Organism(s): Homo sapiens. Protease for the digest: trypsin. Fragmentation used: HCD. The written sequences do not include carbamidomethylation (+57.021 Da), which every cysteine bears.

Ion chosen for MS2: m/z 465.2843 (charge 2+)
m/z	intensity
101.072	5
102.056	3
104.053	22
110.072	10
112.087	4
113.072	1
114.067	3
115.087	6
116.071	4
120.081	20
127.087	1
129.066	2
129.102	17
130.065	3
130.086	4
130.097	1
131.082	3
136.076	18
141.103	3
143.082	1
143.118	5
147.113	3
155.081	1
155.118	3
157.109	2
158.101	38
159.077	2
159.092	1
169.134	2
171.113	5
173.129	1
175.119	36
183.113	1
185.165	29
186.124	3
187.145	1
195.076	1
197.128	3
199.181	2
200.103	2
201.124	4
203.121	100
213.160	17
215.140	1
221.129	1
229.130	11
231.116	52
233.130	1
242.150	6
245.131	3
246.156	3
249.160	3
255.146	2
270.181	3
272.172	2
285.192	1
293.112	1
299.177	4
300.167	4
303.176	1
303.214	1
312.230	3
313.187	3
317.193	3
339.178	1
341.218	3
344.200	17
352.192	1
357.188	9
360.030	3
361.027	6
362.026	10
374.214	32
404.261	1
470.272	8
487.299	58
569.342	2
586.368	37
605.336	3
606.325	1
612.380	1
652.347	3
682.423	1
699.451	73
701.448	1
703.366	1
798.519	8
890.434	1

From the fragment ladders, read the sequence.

In neutral form, the 2+ precursor at m/z 465.2843 has a mass of 928.554 Da.

y series read C-terminus first; origin at water plus a proton (19.018):
y1 175.119: +156.101 = R
y2 246.156: +71.037 = A
y3 317.193: +71.037 = A
y4 374.214: +57.021 = G
y5 487.299: +113.085 = L/I
y6 586.368: +99.069 = V
y7 699.451: +113.083 = L/I
y8 798.519: +99.068 = V
Step from the final y ion to the whole peptide (MH+): 131.04 = M

b series from the N-terminal end, starting value H+ (1.007):
b2 231.116: +230.109 = possibly E + T, or M + V
b3 344.200: +113.084 = L/I

The matching sequence is MVLVLGAAR, which has a calculated mass of 928.553 Da. Caveat: nothing in these steps tells L from I.

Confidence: 0.99
Annotation: 203.12 a2, 699.45 y7, 487.30 y5, 231.12 b2, 586.37 y6, 175.12 y1, 374.21 y4, 185.17 internal VL-CO, 104.05 immonium M, 213.16 internal VL, 344.20 b3, 229.13 y2-NH3, 357.19 y4-NH3, 798.52 y8, 470.27 y5-NH3, 242.15 internal LGA, 115.09 internal AA-CO, 143.12 internal LG-CO, 171.11 internal LG, 101.07 internal GA-CO, 300.17 y3-NH3, 112.09 immonium R-NH3, 317.19 y3, 313.19 internal LGAA, 341.22 internal VLGA, 270.18 internal VLG, 246.16 y2, 312.23 internal VLV, 569.34 y6-NH3, 129.07 internal GA, 200.10 internal GAA, 157.11 y1-H2O, 143.08 internal AA, 682.42 y7-NH3